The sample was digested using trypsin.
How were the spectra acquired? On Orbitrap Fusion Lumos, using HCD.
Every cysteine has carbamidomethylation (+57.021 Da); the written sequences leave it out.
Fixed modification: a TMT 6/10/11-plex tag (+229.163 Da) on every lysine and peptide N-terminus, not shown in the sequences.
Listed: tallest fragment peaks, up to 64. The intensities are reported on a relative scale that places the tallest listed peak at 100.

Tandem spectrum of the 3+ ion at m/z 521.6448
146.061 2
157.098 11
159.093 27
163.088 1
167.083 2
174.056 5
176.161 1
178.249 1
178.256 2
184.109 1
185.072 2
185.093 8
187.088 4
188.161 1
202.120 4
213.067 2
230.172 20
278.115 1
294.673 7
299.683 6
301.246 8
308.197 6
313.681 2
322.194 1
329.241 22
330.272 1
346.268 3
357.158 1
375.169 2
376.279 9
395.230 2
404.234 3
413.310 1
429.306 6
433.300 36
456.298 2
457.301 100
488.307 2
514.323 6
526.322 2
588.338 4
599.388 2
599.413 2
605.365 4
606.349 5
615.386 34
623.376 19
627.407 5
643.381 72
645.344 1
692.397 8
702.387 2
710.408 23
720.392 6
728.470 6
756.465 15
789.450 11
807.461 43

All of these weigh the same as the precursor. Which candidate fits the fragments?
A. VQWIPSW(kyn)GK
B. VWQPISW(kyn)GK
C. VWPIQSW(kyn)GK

A
How many b and y ions does each candidate match? 10 for A, 6 for B and 5 for C.

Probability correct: 0.90
Assigned peaks:
457.30	b2
643.38	b3
807.46	y5
433.30	y2
615.39	a3
159.09	Imm-W
710.41	y4
329.24	b1
230.17	cleaved tag
623.38	y3
756.47	b4
789.45	y5-H2O
157.10	internal-PS-CO
376.28	y1
301.25	a1
185.09	internal-PS
692.40	y4-H2O
429.31	a2
728.47	a4
606.35	y3-NH3
605.37	y3-H2O
404.23	y5^2
375.17	internal-PSW(kyn)
395.23	y5-H2O^2
167.08	internal-PS-H2O
278.12	internal-SW(kyn)
357.16	internal-PSW(kyn)-H2O